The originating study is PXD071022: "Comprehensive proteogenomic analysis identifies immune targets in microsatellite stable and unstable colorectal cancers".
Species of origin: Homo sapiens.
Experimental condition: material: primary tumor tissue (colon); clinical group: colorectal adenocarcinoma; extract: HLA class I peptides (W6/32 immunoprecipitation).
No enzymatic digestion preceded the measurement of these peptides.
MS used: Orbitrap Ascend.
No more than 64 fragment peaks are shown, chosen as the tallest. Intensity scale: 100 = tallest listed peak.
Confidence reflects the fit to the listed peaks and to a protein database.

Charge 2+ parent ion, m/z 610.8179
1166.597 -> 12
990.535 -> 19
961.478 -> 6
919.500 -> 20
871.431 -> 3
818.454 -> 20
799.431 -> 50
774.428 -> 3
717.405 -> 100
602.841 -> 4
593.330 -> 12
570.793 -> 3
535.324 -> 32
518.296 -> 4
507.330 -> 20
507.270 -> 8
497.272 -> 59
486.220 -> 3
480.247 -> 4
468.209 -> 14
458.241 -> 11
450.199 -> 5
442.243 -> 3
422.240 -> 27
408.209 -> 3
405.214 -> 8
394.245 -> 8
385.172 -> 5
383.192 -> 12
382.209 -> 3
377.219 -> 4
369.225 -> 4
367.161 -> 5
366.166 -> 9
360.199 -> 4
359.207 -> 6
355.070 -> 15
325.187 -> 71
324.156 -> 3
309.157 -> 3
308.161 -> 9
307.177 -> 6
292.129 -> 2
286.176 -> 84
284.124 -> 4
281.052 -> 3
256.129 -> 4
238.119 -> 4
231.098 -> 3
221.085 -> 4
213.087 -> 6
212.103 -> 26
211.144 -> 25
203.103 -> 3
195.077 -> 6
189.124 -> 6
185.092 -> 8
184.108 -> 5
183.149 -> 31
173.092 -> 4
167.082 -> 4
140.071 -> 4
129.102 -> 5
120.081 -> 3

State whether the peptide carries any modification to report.
No, nothing to report.

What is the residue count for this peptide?
Residues: 11.

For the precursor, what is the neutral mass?
With 1.00728 as the proton mass, (m/z − 1.00728) × 2 = 1219.621 Da.

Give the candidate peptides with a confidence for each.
{"ETATTPIFANR": 0.99}

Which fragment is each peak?
120.081 [imm(F)], 203.103 [a2], 213.087 [b2-H2O], 231.098 [b2], 284.124 [b3-H2O], 359.207 [y6²⁺], 360.199 [y3], 385.172 [b4-H2O], 486.220 [b5-H2O], 507.270 [y4], 717.405 [y6], 818.454 [y7], 919.500 [y8], 990.535 [y9]

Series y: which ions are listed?
y3, y4, y6, y7, y8 and y9.

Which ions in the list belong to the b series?
b2.